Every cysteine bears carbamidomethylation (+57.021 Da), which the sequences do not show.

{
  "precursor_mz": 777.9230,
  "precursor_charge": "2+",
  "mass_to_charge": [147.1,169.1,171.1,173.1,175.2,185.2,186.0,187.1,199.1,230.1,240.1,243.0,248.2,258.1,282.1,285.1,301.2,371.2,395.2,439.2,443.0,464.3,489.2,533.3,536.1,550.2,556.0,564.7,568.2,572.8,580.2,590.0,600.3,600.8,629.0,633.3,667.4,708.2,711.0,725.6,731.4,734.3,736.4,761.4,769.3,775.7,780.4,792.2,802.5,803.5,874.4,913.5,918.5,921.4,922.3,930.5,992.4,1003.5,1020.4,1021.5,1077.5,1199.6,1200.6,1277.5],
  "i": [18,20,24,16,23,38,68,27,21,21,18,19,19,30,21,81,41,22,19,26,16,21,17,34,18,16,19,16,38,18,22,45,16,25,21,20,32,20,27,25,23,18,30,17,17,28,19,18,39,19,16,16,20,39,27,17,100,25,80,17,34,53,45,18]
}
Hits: {"ANVAPVELEVLESGK": 0.99}
Chemical formula: C68H115N17O24 | Monoisotopic mass: 1553.8301 Da | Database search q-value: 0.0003 | Protein match: Pheophorbide a oxygenase (Tery_4346, Q10WN6) | Position in protein: 203-217 | Taxon: Trichodesmium erythraeum | Precursor neutral mass: 1553.831 Da | Stretches of unproven order: A1-N2, P5-V6, E9-V10, L11-G14
Peak labels: y1 147.1, y5 533.3, y7 761.4, y8 874.4, y9 1003.5, y11 1199.6, y11^2 600.3, b2 186.0, b3 285.1, b2-NH3 169.1, y11 M+1 1200.6

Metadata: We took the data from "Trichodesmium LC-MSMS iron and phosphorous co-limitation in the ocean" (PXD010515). Biological source: Trichodesmium erythraeum IMS101. Sample conditions: strain: IMS101. enzyme=trypsin. Note that the instrument was Orbitrap Fusion. MS2 resolution: low (0.5 m/z tolerance).